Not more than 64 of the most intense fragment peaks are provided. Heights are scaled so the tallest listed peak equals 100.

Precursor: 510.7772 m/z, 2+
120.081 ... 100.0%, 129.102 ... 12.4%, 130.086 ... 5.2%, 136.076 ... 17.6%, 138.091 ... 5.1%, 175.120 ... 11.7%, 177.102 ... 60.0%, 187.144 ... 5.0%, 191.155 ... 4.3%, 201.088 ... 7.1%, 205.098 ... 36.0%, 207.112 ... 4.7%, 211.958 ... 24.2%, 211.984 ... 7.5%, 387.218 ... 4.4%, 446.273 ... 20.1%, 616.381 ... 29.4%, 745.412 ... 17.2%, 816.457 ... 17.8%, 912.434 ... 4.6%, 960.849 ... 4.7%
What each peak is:
120.081: immonium F
177.102: a2
205.098: b2
616.381: y6
446.273: y4
816.457: y8
745.412: y7
175.120: y1
201.088: int AE
Possible identities:
  GFAEGLGITR, firm, 99%
Precursor error: -0.1 ppm; Backbone bonds with an ion: 5 of 9; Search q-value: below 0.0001; From protein: tRNA threonylcarbamoyladenosine biosynthesis protein TsaE (tsaE, O05515); Location: 47-56; Taxon: Bacillus subtilis

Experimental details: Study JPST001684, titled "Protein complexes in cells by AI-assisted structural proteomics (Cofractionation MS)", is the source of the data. The sample analysed here came from Bacillus subtilis subsp. subtilis str. 168. The sample: strain: 168. The digestion used trypsin. Acquired on Q Exactive.